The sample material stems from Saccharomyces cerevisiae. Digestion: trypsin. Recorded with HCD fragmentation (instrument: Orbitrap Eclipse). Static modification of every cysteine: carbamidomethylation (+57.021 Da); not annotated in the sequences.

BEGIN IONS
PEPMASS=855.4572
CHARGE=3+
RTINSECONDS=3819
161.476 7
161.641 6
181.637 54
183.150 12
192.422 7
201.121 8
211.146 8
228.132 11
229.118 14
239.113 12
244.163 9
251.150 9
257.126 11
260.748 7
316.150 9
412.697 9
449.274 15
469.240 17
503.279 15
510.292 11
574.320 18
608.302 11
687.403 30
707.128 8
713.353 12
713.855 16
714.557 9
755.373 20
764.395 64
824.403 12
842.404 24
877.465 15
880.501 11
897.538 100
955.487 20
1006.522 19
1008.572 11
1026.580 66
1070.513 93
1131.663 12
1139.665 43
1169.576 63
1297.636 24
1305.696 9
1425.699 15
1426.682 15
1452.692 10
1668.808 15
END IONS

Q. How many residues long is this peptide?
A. 22 residues in total.

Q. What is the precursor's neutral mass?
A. It comes to 2563.350 Da, via (m/z − 1.00728) × 3.

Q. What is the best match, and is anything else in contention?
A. HLLEDFSLDVQQIEPILADLQK
Confidence in the match: very high

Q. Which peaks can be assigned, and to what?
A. 183.150 -> int(PI-CO), 201.121 -> int(SL), 211.146 -> int(PI), 228.132 -> int(VQ), 229.118 -> int(LD), 251.150 -> b2, 257.126 -> int(QQ), 316.150 -> int(SLD), 412.697 -> b7-H2O++, 449.274 -> y8++, 469.240 -> b8-H2O++, 503.279 -> y4, 510.292 -> int(PILAD), 574.320 -> y5, 608.302 -> b5, 687.403 -> y6, 713.353 -> b12++, 713.855 -> b12++ iso1, 755.373 -> b6, 842.404 -> b7, 897.538 -> y8, 955.487 -> b8, 1008.572 -> y9-H2O, 1026.580 -> y9, 1070.513 -> b9, 1139.665 -> y10, 1169.576 -> b10, 1297.636 -> b11, 1425.699 -> b12

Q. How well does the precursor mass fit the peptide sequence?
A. Computed m/z 855.4584, giving -1.4 ppm error.

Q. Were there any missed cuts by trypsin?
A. None present.

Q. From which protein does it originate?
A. Protein HUA2 (HUA2, Q12134), residues 47 to 68.

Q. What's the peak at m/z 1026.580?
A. Assignment for m/z 1026.580: y9, i.e. the last 9 residues (EPILADLQK), charge 1+.